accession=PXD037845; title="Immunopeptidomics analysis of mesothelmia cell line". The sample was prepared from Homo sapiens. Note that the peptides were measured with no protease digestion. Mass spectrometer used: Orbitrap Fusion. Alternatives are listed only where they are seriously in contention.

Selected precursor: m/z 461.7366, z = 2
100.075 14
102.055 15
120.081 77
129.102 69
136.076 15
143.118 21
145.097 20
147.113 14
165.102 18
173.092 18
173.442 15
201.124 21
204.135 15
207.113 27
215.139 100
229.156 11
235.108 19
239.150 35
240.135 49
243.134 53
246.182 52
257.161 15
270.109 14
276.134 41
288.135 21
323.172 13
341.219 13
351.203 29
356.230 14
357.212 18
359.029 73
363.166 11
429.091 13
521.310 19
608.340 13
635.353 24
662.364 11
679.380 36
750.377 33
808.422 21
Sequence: ATDGGGLFGK, confident
Mods: none
Molecular formula: C40H63N11O14
Calculated mass: 921.4556 Da
Mass error: +3.3 ppm
Explained intensity: 30%
Bond coverage: 6 of 9
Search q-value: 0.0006
Peak identities: imm(F) = 120.081; y1-H2O+ = 129.102; y8+ = 750.377; y3+ = 351.203; y7+ = 635.353; a2+ = 145.097; y5+ = 521.310; b2+ = 173.092; y2+ = 204.135; y1+ = 147.113; b3-H2O+ = 270.109